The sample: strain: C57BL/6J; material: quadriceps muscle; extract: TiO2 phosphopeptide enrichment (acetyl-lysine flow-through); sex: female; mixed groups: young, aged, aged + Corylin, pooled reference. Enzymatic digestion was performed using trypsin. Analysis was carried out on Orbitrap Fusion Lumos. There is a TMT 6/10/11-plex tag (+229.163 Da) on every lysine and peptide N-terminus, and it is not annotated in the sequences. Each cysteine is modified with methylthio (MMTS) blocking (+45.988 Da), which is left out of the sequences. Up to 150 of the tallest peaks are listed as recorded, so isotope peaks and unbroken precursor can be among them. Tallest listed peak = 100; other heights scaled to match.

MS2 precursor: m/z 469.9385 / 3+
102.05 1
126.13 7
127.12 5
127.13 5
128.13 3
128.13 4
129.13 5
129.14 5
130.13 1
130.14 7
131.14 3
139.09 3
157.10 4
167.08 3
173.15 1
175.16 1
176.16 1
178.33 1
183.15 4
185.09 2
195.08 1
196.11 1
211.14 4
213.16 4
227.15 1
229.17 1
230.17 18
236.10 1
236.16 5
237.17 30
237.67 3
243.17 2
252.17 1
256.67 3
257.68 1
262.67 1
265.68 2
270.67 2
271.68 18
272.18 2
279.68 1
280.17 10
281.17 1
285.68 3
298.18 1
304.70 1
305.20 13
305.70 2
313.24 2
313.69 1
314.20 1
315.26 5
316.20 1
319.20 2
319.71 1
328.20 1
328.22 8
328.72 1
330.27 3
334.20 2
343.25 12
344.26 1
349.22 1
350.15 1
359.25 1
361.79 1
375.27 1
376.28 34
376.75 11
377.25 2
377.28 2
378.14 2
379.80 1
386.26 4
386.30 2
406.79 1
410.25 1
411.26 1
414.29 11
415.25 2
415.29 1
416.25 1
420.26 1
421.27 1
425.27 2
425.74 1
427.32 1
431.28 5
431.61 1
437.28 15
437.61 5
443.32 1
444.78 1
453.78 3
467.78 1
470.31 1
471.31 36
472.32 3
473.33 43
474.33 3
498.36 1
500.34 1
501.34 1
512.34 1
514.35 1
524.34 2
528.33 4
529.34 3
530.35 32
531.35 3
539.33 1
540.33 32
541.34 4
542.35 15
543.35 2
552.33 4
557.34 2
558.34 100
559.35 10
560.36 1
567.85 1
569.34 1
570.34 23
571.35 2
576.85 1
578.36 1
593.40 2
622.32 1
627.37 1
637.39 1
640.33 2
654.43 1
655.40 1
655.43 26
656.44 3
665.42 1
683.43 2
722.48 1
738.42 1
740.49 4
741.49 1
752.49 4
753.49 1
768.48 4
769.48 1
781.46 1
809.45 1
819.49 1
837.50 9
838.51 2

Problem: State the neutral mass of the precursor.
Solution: Evaluating 3 × (m/z − 1.00728) gives 1406.794 Da.

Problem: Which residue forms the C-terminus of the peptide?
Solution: It is lysine (K).

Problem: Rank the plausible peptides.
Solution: LAGSPLS[Phospho]PK
Assignment confidence: 99%

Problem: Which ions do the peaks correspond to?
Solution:
- y1, 376.28
- y2, 473.33
- y2++, 237.17
- y3, 640.33
- y5++, 425.74
- b1, 343.25
- b2, 414.29
- b4, 558.34
- b5, 655.40
- b6, 768.48
- y1-NH3, 359.25
- y3-H3PO4, 542.35
- y3-H2O, 622.32
- y3-H3PO4++, 271.68
- y4-H3PO4, 655.43
- y4-H3PO4++, 328.22
- y5-H3PO4, 752.49
- y5-H3PO4++, 376.75
- y6-H3PO4++, 420.26
- b4-H2O, 540.33
- b5-H2O, 637.39
- b7-H3PO4, 837.50
- a1, 315.26
- a2, 386.30
- a3, 443.32
- a4, 530.35
- a6, 740.49
- precursor-H3PO4+++, 437.28
- internal SP-CO, 157.10
- internal SP-H2O, 167.08
- internal PL-CO, 183.15
- internal SP, 185.09
- internal PL, 211.14
- internal SPL-H2O, 280.17
- internal SPL, 298.18
- internal PLS[Phospho], 378.14
- cleaved tag, 230.17
- reporter, 126.13
- reporter, 127.12
- reporter, 127.13
- reporter, 128.13
- reporter, 128.13
- reporter, 129.13
- reporter, 129.14
- reporter, 130.13
- reporter, 130.14
- reporter, 131.14
- y2++ 13C, 237.67
- y3-H3PO4++ 13C, 272.18
- internal SPL-H2O 13C, 281.17
- y4-H3PO4++ 13C, 328.72
- b1 13C, 344.26
- y5-H3PO4++ 13C, 377.25
- y1 13C, 377.28
- b2 13C, 415.29
- precursor-H3PO4+++ 13C, 437.61
- y2 13C, 474.33
- a4 13C, 531.35
- b4-H2O 13C, 541.34
- y3-H3PO4 13C, 543.35
- b4 13C, 559.35
- y4-H3PO4 13C, 656.44
- a6 13C, 741.49
- y5-H3PO4 13C, 753.49
- b6 13C, 769.48
- b7-H3PO4 13C, 838.51

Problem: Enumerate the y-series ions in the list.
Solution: y1, y2, y3 and y5.

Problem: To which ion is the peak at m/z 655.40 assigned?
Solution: At m/z 655.40 the ion is b5, which denotes the first 5 residues (LAGSP), charge 1+.

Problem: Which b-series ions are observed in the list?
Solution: b1, b2, b4, b5 and b6.